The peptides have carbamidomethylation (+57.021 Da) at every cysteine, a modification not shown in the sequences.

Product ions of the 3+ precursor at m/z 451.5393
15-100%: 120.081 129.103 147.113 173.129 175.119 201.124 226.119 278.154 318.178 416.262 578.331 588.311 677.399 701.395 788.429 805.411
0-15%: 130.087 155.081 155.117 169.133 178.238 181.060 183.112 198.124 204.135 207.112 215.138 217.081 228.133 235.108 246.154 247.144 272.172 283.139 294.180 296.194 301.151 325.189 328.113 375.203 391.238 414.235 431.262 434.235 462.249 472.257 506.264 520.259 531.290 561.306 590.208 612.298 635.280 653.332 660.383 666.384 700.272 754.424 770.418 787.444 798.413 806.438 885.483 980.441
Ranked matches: {"DEKPDDFDIMK": "near certain, 99%"}
Mods: none
Explained intensity: 18%
Cleavages seen: 6 of 10
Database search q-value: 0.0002
Source protein: Protein MIX23 (LOC113500741, A0A7E5W9W2)
Order taken from the database: D1-K3, P4-D6
Explained peaks: 147.113 [y1]; 278.154 [y2]; 391.238 [y3]; 506.264 [y4]; 653.332 [y5]; 980.441 [y8]; 700.272 [b6]; 129.103 [y1-H2O]; 130.087 [y1-NH3]; 217.081 [a2]; 120.081 [imm(F)]

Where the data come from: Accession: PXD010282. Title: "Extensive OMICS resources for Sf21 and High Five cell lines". Organisms in this study: Spodoptera frugiperda and Trichoplusia ni. Cleavage enzyme: trypsin. Where isotope peaks gave a fragment's charge, it was converted to its singly charged m/z.